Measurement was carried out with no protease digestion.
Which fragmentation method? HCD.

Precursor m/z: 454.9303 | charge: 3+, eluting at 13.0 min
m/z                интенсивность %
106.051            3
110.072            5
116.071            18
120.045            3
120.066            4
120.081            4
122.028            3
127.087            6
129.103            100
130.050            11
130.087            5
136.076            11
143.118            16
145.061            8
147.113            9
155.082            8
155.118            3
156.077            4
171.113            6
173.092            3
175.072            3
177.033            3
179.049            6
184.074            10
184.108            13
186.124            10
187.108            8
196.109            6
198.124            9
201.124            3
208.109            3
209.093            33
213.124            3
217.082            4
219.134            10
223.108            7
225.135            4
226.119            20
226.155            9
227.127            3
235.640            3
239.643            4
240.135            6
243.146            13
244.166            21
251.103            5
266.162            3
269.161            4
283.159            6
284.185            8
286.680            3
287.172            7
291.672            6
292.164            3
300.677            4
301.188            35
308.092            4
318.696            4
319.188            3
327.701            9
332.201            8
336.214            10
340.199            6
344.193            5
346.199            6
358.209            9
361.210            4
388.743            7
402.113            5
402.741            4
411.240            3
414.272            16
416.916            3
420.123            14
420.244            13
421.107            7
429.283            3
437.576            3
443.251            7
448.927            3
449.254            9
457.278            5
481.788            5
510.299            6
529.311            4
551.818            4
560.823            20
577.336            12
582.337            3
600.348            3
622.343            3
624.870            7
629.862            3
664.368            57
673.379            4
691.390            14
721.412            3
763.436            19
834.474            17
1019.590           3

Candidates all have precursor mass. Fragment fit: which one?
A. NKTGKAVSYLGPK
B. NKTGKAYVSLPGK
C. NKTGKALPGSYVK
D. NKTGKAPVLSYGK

NKTGKAVSYLGPK (A). Matched ions (b and y): 18 for A, 15 for B, 13 for C and 13 for D.

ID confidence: 99%
Peak assignments: {"129.10": "y1-H2O", "664.37": "y6", "301.19": "y3", "244.17": "y2", "226.12": "b2-NH3", "560.82": "y11++", "763.44": "y7", "834.47": "y8", "414.27": "y4", "243.15": "b2", "577.34": "y5", "136.08": "Y immonium", "147.11": "y1", "449.25": "precursor-NH3+++", "358.21": "internal TGKA", "226.16": "y2-H2O", "287.17": "internal KTG", "624.87": "y12++", "291.67": "b6-H2O++", "510.30": "y10++", "130.09": "y1-NH3", "481.79": "y9++", "344.19": "b3", "529.31": "b5", "300.68": "b6++", "225.14": "b2-H2O", "269.16": "internal KTG-H2O", "551.82": "y11-H2O++", "292.16": "b6-NH3++", "448.93": "precursor-H2O+++", "600.35": "b6", "582.34": "b6-H2O", "1019.59": "y10", "416.92": "y12+++"}